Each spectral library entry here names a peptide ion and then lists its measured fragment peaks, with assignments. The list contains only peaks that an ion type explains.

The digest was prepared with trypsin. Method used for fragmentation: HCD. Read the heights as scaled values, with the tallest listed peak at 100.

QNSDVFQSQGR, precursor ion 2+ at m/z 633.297
175.120[14] <y1>
225.099[14] <b2-H2O>
226.082[27] <b2-NH3>
243.108[15] <b2>
360.200[12] <y3>
427.160[10] <b4-H2O>
428.142[46] <b4-NH3>
447.232[40] <y4>
527.209[16] <b5-NH3>
558.270[15] <y5-NH3>
575.292[48] <y5>
624.295[99] <precursor-H2O++>
722.361[100] <y6>
821.432[41] <y7>
936.457[24] <y8>
1023.490[52] <y9>
Confidence in the match: 0.99

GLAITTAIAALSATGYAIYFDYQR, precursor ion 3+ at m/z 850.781
136.074[20] <imm Y>
143.117[10] <a2>
171.112[18] <b2>
175.116[11] <y1>
242.149[42] <b3>
327.237[11] <a4>
355.236[10] <b4>
456.285[6] <b5>
466.240[29] <y3>
581.271[18] <y4>
610.355[9] <b7-H2O>
628.363[11] <b7>
728.337[46] <y5>
794.472[7] <b9-H2O>
812.478[6] <b9>
883.517[10] <b10>
891.400[100] <y6>
1004.483[49] <y7>
1075.522[52] <y8>
1238.581[17] <y9>
1295.607[35] <y10>
1396.659[20] <y11>
1467.676[9] <y12>
1468.676[11] <y12 isotope>
1554.721[12] <y13>
Confidence in the match: 0.99

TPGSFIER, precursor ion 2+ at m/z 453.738
86.096[18] <imm L/I>
120.080[11] <imm F>
127.086[5] <internal PG-CO>
155.080[14] <internal PG>
171.111[27] <a2>
175.118[29] <y1>
199.106[11] <b2>
242.112[6] <internal PGS>
304.161[7] <y2>
394.207[14] <y7-H2O++>
403.213[91] <y7++>
417.245[8] <y3>
444.729[5] <precursor-H2O++>
564.313[18] <y4>
651.345[25] <y5>
690.355[5] <y6-H2O>
708.367[100] <y6>
805.420[15] <y7>
Confidence in the match: 0.99